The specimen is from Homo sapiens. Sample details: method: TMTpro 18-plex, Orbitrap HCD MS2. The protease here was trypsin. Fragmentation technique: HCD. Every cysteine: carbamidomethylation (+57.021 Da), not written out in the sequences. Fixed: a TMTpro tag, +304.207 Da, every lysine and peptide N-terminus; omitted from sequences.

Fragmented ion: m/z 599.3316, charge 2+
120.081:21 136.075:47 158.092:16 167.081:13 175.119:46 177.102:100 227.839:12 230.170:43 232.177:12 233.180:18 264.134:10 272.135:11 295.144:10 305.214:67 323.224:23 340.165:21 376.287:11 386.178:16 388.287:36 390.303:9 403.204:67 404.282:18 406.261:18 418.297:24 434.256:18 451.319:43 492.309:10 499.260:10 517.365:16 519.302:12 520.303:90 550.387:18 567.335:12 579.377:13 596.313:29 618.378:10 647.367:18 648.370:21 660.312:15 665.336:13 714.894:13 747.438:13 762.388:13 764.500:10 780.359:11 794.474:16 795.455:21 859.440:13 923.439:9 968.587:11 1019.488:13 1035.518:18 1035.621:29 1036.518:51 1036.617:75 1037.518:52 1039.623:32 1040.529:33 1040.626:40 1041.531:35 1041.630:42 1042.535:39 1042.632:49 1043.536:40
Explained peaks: y(3) 403.204; whole tag 305.214; Imm-Y 136.075; y(1) 175.119; b(1) 418.297; b(4) 795.455; b(2) 517.365; y(1)-NH3 158.092; y(3)-NH3 386.178; y(2)-NH3 272.135; y(6) 780.359; a(1) 390.303
Suggested sequence: LVYDNNR
Assignment confidence: 0.95
Modifications: only the fixed ones | Chemical formula: C46[13C]7H85N13[15N]2O16 | Monoisotopic mass: 1196.6474 Da | Intensity explained: 21% | Bonds covered: 4 of 6 | Species: Homo sapiens | Observed mass: 1196.649 Da | Stretches of unproven order: Y3-D4